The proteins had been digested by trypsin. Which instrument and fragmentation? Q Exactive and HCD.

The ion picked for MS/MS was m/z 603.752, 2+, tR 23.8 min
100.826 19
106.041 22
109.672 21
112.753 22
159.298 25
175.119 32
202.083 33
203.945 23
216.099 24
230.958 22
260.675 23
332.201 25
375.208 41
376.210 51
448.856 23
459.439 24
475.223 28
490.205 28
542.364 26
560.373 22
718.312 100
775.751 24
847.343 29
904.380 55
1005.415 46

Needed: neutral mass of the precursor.
First m/z − 1.00728, then × 2: 1205.489 Da.

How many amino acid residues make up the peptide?
Residues: 12.

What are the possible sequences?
{"SNTGEGGENADR": 0.99}

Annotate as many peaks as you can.
175.12 y1; 202.08 b2; 216.10 NT internal; 475.22 y4; 718.31 y7; 847.34 y8; 904.38 y9; 1005.42 y10

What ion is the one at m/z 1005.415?
You are looking at y10 at m/z 1005.415, which corresponds to the last 10 residues (TGEGGENADR), charge 1+.